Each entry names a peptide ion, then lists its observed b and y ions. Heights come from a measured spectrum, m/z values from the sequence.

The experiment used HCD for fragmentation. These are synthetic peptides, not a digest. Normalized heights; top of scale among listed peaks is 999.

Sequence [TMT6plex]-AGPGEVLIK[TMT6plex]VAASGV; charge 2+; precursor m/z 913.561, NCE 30
301.207 / 350 (b1), 358.229 / 240 (b2), 503.282 / 30 (y6), 512.303 / 30 (b4), 641.346 / 180 (b5), 662.424 / 450 (b9 2+)
711.958 / 679 (b10 2+), 740.414 / 100 (b6), 747.476 / 829 (b11 2+), 763.461 / 30 (y14 2+), 782.995 / 999 (b12 2+), 826.511 / 669 (b13 2+)
853.498 / 130 (b7), 855.022 / 360 (b14 2+), 860.540 / 190 (y7), 966.582 / 170 (b8), 973.624 / 70 (y8), 1086.708 / 90 (y9)
1185.777 / 110 (y10), 1323.840 / 30 (b9), 1468.894 / 80 (y13), 1525.915 / 150 (y14)

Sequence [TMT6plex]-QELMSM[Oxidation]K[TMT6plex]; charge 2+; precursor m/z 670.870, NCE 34
358.229 / 833 (b1), 376.276 / 500 (y1), 487.271 / 999 (b2), 600.355 / 666 (b3), 731.396 / 166 (b4)

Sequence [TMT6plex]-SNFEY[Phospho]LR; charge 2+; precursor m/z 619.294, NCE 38
175.119 / 999 (y1), 288.203 / 90 (y2), 317.202 / 210 (b1), 431.245 / 270 (b2), 531.233 / 260 (y3), 578.314 / 300 (b3)
660.275 / 70 (y4), 707.356 / 779 (b4), 807.344 / 130 (y5), 921.387 / 120 (y6), 950.386 / 310 (b5), 1063.470 / 200 (b6)

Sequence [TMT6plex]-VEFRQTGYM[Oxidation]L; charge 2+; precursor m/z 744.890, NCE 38
132.102 / 71 (y1), 279.137 / 285 (y2), 329.239 / 606 (b1), 445.258 / 178 (b5 2+), 458.281 / 999 (b2), 495.782 / 107 (b6 2+)
524.293 / 392 (b7 2+), 605.350 / 392 (b3), 605.825 / 963 (b8 2+), 679.342 / 214 (b9 2+), 761.451 / 178 (b4), 1047.578 / 143 (b7)
1160.541 / 71 (y9), 1210.642 / 107 (b8)